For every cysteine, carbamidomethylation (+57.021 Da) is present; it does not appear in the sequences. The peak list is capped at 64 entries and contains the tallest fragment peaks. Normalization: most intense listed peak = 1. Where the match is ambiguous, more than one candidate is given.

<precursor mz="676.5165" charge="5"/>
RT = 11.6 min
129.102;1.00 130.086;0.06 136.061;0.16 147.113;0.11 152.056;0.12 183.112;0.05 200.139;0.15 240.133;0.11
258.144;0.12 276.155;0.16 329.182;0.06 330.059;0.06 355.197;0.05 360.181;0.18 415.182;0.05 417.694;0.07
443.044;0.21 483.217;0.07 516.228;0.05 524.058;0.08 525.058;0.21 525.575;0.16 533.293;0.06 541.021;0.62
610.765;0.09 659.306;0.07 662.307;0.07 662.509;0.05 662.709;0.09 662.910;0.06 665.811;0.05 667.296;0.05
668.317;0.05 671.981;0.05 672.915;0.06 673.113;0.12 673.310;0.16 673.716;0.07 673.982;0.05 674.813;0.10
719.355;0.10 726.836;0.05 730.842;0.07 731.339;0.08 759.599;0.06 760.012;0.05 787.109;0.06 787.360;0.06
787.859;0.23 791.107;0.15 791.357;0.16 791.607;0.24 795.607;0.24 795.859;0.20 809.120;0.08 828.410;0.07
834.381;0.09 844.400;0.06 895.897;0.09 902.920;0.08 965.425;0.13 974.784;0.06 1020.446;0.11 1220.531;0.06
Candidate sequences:
  AKEEEKEEKEETKSEPEKAEGEDGEKEEK: 99%
Modifications: none
Chemical formula: C138H224N36O62
Calculated mass: 3377.5482 Da
Precursor mass error: -0.6 ppm
Backbone bonds with an ion: 17 of 28
Protein: Ryanodine receptor 2 (RYR2, Q92736)
Species: Homo sapiens
Observed mass: 3377.546 Da
Stretches of unproven order: E4-E7, E8-K9, S14-E15, P16-E17, A19-E20, G21-E22, G24-E25, K26-E27
Identified fragments:
129.102;1.00(y1-H2O) 130.086;0.06(y1-NH3) 136.061;0.16(n/a) 147.113;0.11(y1) 152.056;0.12(n/a) 183.112;0.05(b2-NH3) 200.139;0.15(b2) 240.133;0.11(n/a)
258.144;0.12(y2-H2O) 276.155;0.16(y2) 329.182;0.06(b3) 330.059;0.06(n/a) 355.197;0.05(internal-PEK) 360.181;0.18(y6^2) 415.182;0.05(n/a) 417.694;0.07(y7^2)
443.044;0.21(n/a) 483.217;0.07(n/a) 516.228;0.05(internal-KEEE) 524.058;0.08(n/a) 525.058;0.21(n/a) 525.575;0.16(y14^3) 533.293;0.06(y4) 541.021;0.62(n/a)
610.765;0.09(y11^2) 659.306;0.07(n/a) 662.307;0.07(y28^5) 662.509;0.05(y28^5 13C) 662.709;0.09(y28^5 13C2) 662.910;0.06(y28^5 13C3) 665.811;0.05(y12-H2O^2) 667.296;0.05(n/a)
668.317;0.05(n/a) 671.981;0.05(n/a) 672.915;0.06(p-H2O^5) 673.113;0.12(p-NH3^5) 673.310;0.16(p-NH3^5 13C) 673.716;0.07(n/a) 673.982;0.05(y18^3) 674.813;0.10(y12^2)
719.355;0.10(y6) 726.836;0.05(n/a) 730.842;0.07(b12^2) 731.339;0.08(b12^2 13C) 759.599;0.06(n/a) 760.012;0.05(y20^3) 787.109;0.06(n/a) 787.360;0.06(n/a)
787.859;0.23(y14^2) 791.107;0.15(n/a) 791.357;0.16(n/a) 791.607;0.24(n/a) 795.607;0.24(n/a) 795.859;0.20(n/a) 809.120;0.08(n/a) 828.410;0.07(n/a)
834.381;0.09(y7) 844.400;0.06(b7) 895.897;0.09(y16^2) 902.920;0.08(b15^2) 965.425;0.13(n/a) 974.784;0.06(n/a) 1020.446;0.11(y9) 1220.531;0.06(y11)

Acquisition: Source species: Homo sapiens. Sample details: clinical group: histologically normal; time: fetal; material: heart; extract: basic reversed-phase peptide fractionation; method: basic reversed-phase fractionation, LTQ Orbitrap Elite; fraction: 21. The protein sample was treated with trypsin for digestion. Fragmentation by HCD.